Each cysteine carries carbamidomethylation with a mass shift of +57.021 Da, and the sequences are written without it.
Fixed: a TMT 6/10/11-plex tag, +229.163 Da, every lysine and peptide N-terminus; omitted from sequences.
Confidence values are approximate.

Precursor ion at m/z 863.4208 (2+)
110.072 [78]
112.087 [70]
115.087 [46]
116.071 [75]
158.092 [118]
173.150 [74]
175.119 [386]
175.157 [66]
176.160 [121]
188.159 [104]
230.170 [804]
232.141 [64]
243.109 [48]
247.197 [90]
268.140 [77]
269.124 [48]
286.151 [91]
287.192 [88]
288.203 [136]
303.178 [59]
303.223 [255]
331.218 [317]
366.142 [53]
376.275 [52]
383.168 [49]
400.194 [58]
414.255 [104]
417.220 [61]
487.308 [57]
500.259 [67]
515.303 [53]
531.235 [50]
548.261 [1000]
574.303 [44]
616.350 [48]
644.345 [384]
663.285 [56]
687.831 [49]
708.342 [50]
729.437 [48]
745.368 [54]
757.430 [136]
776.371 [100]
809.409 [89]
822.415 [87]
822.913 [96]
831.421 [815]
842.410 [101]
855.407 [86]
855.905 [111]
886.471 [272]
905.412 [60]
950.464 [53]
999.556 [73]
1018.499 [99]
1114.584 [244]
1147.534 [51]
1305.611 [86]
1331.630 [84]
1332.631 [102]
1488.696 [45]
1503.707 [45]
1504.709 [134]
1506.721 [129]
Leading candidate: TM[+15.9949]TELEIDMNQR, probability 99%
Modified residues: oxidation on M2
Elemental formula: C67[13C]4H121N18[15N]O26S2
Backbone bonds with an ion: 10 of 11
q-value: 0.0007
Protein match: Ubiquitin carboxyl-terminal hydrolase 5 (Usp5, P56399)
Neutral mass: 1724.827 Da
Fragment assignments:
110.072 [78] = unknown
112.087 [70] = immonium R-NH3
115.087 [46] = unknown
116.071 [75] = unknown
158.092 [118] = y1-NH3
173.150 [74] = unknown
175.119 [386] = y1
175.157 [66] = unknown
176.160 [121] = unknown
188.159 [104] = unknown
230.170 [804] = intact tag
232.141 [64] = unknown
243.109 [48] = unknown
247.197 [90] = unknown
268.140 [77] = unknown
269.124 [48] = unknown
286.151 [91] = y2-NH3
287.192 [88] = unknown
288.203 [136] = unknown
303.178 [59] = y2
303.223 [255] = a1
331.218 [317] = b1
366.142 [53] = unknown
376.275 [52] = unknown
383.168 [49] = unknown
400.194 [58] = y3-NH3
414.255 [104] = b2-CH4SO
417.220 [61] = y3
487.308 [57] = unknown
500.259 [67] = unknown
515.303 [53] = b3-CH4SO
531.235 [50] = y4-NH3
548.261 [1000] = y4
574.303 [44] = unknown
616.350 [48] = unknown
644.345 [384] = b4-CH4SO
663.285 [56] = y5
687.831 [49] = unknown
708.342 [50] = b4
729.437 [48] = unknown
745.368 [54] = unknown
757.430 [136] = b5-CH4SO
776.371 [100] = y6
809.409 [89] = unknown
822.415 [87] = unknown
822.913 [96] = unknown
831.421 [815] = precursor-CH4SO++
842.410 [101] = unknown
855.407 [86] = unknown
855.905 [111] = unknown
886.471 [272] = b6-CH4SO
905.412 [60] = y7
950.464 [53] = b6
999.556 [73] = b7-CH4SO
1018.499 [99] = y8
1114.584 [244] = b8-CH4SO
1147.534 [51] = y9
1305.611 [86] = unknown
1331.630 [84] = y11-CH4SO
1332.631 [102] = y11-CH4SO isotope
1488.696 [45] = unknown
1503.707 [45] = unknown
1504.709 [134] = unknown
1506.721 [129] = unknown

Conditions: The sample originates from Mus musculus. Sample conditions: strain: C57BL/6 background; material: tibialis anterior muscle; health: mixed: healthy and Duchenne muscular dystrophy models; time: 16 weeks of age; multiplexed genotypes: wild type, mdx, mdx52 (3 mice each); fraction: IEF fraction 25. Digestion of the proteins employed trypsin. Instrument: Q Exactive; fragmentation: HCD.